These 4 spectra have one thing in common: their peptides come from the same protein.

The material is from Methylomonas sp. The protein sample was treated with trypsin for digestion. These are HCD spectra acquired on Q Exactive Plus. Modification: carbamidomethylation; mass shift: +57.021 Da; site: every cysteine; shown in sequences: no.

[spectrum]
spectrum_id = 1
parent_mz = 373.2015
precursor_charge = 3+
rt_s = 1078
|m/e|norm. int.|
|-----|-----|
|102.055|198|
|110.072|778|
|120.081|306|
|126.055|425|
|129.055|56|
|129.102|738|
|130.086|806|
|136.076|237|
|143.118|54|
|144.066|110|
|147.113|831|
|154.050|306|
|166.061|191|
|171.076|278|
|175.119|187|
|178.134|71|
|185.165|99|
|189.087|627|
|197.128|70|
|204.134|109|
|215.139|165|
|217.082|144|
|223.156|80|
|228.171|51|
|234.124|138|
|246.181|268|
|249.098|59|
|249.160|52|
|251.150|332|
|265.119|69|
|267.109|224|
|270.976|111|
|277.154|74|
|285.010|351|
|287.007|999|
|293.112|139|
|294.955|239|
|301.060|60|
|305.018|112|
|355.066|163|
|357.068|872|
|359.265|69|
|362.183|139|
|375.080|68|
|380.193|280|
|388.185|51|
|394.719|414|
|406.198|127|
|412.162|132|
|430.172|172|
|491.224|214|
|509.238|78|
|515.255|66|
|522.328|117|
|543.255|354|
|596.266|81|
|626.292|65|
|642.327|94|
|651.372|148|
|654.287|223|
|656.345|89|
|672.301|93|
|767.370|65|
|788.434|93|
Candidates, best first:
1. SELHEYLVK (confidence 0.99)
Peak labels: 102.055 Imm-E | 110.072 Imm-H | 129.102 y1-18 | 130.086 y1-17 | 136.076 Imm-Y | 147.113 y1 | 189.087 a2 | 217.082 b2 | 228.171 y2-18 | 246.181 y2 | 359.265 y3 | 362.183 int(ELH-18) | 380.193 int(ELH) | 388.185 int(EYL-18) | 394.719 y6(2+) | 406.198 int(EYL) | 412.162 int(HEY-18) | 430.172 int(HEY) | 509.238 int(ELHE) | 522.328 y4 | 543.255 int(LHEY) | 596.266 b5 | 651.372 y5 | 788.434 y6

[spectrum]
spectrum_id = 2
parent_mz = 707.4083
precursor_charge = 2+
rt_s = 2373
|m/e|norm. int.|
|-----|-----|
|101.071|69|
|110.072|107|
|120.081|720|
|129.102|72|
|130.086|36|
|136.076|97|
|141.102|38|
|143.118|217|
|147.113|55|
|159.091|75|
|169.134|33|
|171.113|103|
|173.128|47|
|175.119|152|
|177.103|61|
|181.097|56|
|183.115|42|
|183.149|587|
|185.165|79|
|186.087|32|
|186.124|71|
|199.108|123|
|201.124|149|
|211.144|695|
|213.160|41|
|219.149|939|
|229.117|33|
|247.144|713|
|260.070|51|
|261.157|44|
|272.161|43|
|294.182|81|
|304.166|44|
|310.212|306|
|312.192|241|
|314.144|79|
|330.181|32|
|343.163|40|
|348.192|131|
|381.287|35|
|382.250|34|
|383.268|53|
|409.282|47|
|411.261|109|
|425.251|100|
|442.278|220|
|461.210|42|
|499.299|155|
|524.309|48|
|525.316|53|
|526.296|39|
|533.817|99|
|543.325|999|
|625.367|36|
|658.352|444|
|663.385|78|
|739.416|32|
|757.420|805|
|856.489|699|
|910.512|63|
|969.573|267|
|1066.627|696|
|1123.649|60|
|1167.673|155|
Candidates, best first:
1. FVTPLVVDTPLGR (confidence 0.99)
Peak labels: 120.081 Imm-F | 143.118 int(LG-28) | 171.113 int(LG) | 173.128 int(VT-28) | 175.119 y1 | 181.097 int(TP-18) | 183.115 int(VT-18) | 183.149 int(PL-28) | 185.165 int(LV-28) | 199.108 int(TP) | 201.124 int(VT) | 211.144 int(PL) | 213.160 int(LV) | 219.149 a2 | 247.144 b2 | 294.182 int(TPL-18) | 310.212 int(PLV) | 312.192 int(TPL) | 330.181 b3-18 | 348.192 b3 | 409.282 int(PLVV) | 411.261 int(VTPL) | 425.251 y4-17 | 442.278 y4 | 524.309 int(PLVVD) | 525.316 y5-18 | 526.296 y5-17 | 533.817 y10(2+) | 543.325 y5 | 625.367 y12-17(2+) | 658.352 y6 | 739.416 y7-18 | 757.420 y7 | 856.489 y8 | 969.573 y9 | 1066.627 y10 | 1167.673 y11

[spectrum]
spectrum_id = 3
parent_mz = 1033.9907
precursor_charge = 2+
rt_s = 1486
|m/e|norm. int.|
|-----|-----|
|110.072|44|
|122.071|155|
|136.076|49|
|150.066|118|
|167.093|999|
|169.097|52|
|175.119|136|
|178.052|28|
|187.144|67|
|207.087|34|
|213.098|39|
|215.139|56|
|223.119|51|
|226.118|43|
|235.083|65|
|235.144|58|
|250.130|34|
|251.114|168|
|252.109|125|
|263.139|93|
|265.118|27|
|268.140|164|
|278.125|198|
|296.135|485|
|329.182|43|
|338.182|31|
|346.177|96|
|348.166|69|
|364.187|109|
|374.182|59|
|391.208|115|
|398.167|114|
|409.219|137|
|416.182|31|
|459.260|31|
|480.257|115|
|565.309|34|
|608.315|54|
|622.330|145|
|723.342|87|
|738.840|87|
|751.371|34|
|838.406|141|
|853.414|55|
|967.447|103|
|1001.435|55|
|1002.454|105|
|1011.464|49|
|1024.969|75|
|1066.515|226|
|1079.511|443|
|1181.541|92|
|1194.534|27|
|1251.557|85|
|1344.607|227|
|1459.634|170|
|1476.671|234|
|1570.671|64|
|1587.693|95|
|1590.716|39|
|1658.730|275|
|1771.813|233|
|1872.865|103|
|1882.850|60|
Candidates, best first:
1. VYTLNPQGDPESNSYQVR (confidence 0.99)
Peak labels: 136.076 Imm-Y | 175.119 y1 | 235.144 a2 | 263.139 b2 | 329.182 int(TLN) | 346.177 b3-18 | 364.187 b3 | 398.167 int(PQGD) | 459.260 b4-18 | 565.309 y4 | 738.840 y13(2+) | 853.414 y7 | 1079.511 y9 | 1194.534 y10 | 1251.557 y11 | 1459.634 y13-17 | 1476.671 y13 | 1590.716 y14

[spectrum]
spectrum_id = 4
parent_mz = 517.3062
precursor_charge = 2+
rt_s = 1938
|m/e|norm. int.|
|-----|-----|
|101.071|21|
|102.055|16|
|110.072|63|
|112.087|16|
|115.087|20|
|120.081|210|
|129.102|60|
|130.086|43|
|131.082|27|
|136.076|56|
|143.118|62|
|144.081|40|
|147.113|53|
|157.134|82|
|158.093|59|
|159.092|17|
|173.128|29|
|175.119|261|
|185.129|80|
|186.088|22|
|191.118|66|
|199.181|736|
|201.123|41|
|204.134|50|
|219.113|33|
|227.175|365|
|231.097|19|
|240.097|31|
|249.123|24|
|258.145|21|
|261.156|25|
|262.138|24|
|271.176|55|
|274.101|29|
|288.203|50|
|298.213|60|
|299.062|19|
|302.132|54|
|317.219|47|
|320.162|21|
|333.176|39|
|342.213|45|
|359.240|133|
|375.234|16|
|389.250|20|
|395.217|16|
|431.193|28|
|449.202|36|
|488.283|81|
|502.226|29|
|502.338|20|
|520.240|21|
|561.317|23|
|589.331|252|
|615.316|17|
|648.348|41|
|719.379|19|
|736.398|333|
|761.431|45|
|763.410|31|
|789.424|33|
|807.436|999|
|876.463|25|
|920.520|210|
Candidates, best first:
1. ILAFTEALR (confidence 0.99)
Peak labels: 102.055 Imm-E | 112.087 Imm-R-17 | 120.081 Imm-F | 157.134 int(LA-28) | 158.093 y1-17 | 175.119 y1 | 185.129 int(LA) | 191.118 int(AF-28) | 199.181 a2 | 219.113 int(AF) | 227.175 b2 | 231.097 int(TE) | 249.123 int(FT) | 271.176 y2-17 | 288.203 y2 | 298.213 b3 | 302.132 int(TEA) | 320.162 int(AFT) | 342.213 y3-17 | 359.240 y3 | 395.217 y7-18(2+) | 449.202 int(AFTE) | 488.283 y4 | 589.331 y5 | 719.379 y6-17 | 736.398 y6 | 789.424 y7-18 | 807.436 y7 | 920.520 y8

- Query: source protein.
  Uncharacterized protein (A1356_11930, A0A291IQF7, Methylomonas koyamae).

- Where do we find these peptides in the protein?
  SELHEYLVK (315-323), ILAFTEALR (589-597), FVTPLVVDTPLGR (602-614), VYTLNPQGDPESNSYQVR (660-677).

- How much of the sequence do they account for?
  49 of 687 residues, which is 7%.